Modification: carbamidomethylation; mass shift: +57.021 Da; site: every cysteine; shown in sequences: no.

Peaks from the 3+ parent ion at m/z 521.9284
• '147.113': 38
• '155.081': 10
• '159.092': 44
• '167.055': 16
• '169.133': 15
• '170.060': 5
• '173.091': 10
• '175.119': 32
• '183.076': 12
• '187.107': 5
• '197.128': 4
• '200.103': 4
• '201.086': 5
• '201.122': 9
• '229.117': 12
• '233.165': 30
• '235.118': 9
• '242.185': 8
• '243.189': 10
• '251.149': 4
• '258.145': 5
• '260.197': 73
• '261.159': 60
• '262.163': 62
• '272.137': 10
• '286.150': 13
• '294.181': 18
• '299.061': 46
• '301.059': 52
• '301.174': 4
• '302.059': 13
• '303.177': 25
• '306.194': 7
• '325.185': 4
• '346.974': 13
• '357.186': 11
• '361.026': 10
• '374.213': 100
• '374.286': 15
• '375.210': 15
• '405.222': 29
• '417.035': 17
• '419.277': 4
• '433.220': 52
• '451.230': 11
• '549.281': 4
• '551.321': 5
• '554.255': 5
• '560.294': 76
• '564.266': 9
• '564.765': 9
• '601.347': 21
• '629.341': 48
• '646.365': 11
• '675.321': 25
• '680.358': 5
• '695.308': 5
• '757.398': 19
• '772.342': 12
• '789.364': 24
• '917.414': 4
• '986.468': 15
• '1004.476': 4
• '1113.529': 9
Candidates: {"EALHPVQNDWAQR": "99%"}
Mods: none; Molecular formula: C68H102N22O21; Monoisotopic mass: 1562.7590 Da; Error: +2.8 ppm; Cleavages seen: 9 of 12; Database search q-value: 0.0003; From protein: Endonuclease MutS2 (mutS2, A0A1Z3NA11); Precursor neutral mass: 1562.763 Da
Ions assigned:
• '147.113': 38 [?]
• '155.081': 10 [?]
• '159.092': 44 [immonium W]
• '167.055': 16 [?]
• '169.133': 15 [internal-PV-28]
• '170.060': 5 [?]
• '173.091': 10 [a2]
• '175.119': 32 [y1]
• '183.076': 12 [b2-18]
• '187.107': 5 [?]
• '197.128': 4 [internal-PV]
• '200.103': 4 [internal-AQ]
• '201.086': 5 [b2]
• '201.122': 9 [?]
• '229.117': 12 [?]
• '233.165': 30 [?]
• '235.118': 9 [internal-HP]
• '242.185': 8 [?]
• '243.189': 10 [?]
• '251.149': 4 [internal-LH]
• '258.145': 5 [?]
• '260.197': 73 [?]
• '261.159': 60 [?]
• '262.163': 62 [?]
• '272.137': 10 [y4-17^2+]
• '286.150': 13 [y2-17]
• '294.181': 18 [?]
• '299.061': 46 [?]
• '301.059': 52 [?]
• '301.174': 4 [?]
• '302.059': 13 [?]
• '303.177': 25 [y2]
• '306.194': 7 [?]
• '325.185': 4 [internal-PVQ]
• '346.974': 13 [?]
• '357.186': 11 [y3-17]
• '361.026': 10 [?]
• '374.213': 100 [y3]
• '374.286': 15 [?]
• '375.210': 15 [?]
• '405.222': 29 [?]
• '417.035': 17 [?]
• '419.277': 4 [?]
• '433.220': 52 [b4-18]
• '451.230': 11 [b4]
• '549.281': 4 [?]
• '551.321': 5 [?]
• '554.255': 5 [internal-PVQND]
• '560.294': 76 [y4]
• '564.266': 9 [?]
• '564.765': 9 [?]
• '601.347': 21 [?]
• '629.341': 48 [b6-18]
• '646.365': 11 [?]
• '675.321': 25 [y5]
• '680.358': 5 [?]
• '695.308': 5 [?]
• '757.398': 19 [b7-18]
• '772.342': 12 [y6-17]
• '789.364': 24 [y6]
• '917.414': 4 [y7]
• '986.468': 15 [b9-18]
• '1004.476': 4 [b9]
• '1113.529': 9 [y9]

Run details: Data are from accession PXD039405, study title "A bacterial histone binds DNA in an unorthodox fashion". Conditions of this sample: organism: Bdellovibrio bacteriovorus; material: cells; extract: whole cell extract; method: Q Exactive, HCD, 120 min gradient. The digesting enzyme was trypsin. Method used for fragmentation: HCD.